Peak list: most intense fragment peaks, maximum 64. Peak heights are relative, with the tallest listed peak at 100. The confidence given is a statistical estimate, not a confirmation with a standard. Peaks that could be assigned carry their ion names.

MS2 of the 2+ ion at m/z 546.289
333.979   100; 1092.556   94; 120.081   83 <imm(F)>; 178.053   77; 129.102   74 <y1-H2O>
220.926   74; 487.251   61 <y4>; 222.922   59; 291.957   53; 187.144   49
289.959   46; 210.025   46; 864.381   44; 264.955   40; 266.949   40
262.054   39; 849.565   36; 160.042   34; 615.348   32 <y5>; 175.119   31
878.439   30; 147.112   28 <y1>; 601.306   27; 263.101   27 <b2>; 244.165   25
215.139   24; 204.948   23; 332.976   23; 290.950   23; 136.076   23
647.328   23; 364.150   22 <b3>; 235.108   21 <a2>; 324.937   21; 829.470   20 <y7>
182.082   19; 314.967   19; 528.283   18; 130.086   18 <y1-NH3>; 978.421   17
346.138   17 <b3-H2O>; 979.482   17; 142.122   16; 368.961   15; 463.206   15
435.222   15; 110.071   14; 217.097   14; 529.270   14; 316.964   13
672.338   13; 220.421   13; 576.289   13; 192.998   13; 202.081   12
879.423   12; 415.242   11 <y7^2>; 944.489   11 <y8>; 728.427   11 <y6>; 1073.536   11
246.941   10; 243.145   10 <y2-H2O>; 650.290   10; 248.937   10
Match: FDTIKPENK (prob. 99%)
Monoisotopic mass: 1090.5659 Da
Share of listed intensity explained: 24%
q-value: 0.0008

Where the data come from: Proteolysis: trypsin. Multiply charged fragments may be listed at their singly charged m/z, since the data were charge-deconvoluted.